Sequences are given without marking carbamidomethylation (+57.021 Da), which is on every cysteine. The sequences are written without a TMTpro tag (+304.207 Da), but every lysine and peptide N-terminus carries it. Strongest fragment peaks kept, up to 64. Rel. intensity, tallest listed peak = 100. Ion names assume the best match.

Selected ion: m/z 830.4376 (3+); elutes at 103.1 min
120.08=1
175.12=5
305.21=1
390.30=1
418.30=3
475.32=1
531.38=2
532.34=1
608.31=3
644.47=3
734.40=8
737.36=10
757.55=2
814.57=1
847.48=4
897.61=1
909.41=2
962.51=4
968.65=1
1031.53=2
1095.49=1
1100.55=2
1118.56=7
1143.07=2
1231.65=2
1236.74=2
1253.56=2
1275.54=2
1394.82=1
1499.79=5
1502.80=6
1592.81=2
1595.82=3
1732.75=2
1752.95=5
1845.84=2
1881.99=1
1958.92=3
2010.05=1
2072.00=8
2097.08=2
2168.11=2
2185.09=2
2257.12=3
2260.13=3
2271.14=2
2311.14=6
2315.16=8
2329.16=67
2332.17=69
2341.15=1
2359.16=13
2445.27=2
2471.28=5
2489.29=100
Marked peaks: 175.12 is y1 +R; 608.31 is y5; 737.36 is y6 +E; 909.41 is y8 +GD; 1095.49 is y9 +W; 1253.56 is y11 +SA; 1732.75 is y16; 1845.84 is y17 +L; 1958.92 is y18 +L; 2072.00 is y19 +L; 418.30 is b1 +I; 531.38 is b2 +L; 644.47 is b3 +L; 757.55 is b4 +L; 814.57 is b5 +G; 1236.74 is b9; 1394.82 is b11 +SA; 1752.95 is b14 +WGD; 1881.99 is b15 +E; 2010.05 is b16 +Q; 2097.08 is b17 +S; 2168.11 is b18 +A; 897.61 is b6-H2O; 968.65 is b7-H2O; 390.30 is a1; 2489.29 is p; 120.08 is immonium F; 305.21 is tag ion
Candidate: ILLLGTAVESAWGDEQSAFR + a sodium ion in place of a proton (+21.982 Da) (site open)
Chance of being right: 90%
Could also be: none close
Protein match: Gap junction alpha-1 protein (Gja1, P08050)
Organism: Rattus norvegicus

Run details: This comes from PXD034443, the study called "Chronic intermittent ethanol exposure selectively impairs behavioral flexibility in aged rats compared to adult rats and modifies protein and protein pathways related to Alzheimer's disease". Species: Rattus norvegicus. Conditions of this sample: material: hippocampus; time: aged (70 weeks old at start); tmt mix: ethanol gavage and water gavage rats; fraction: 14. Proteins were digested with trypsin. Instrument = Q Exactive HF.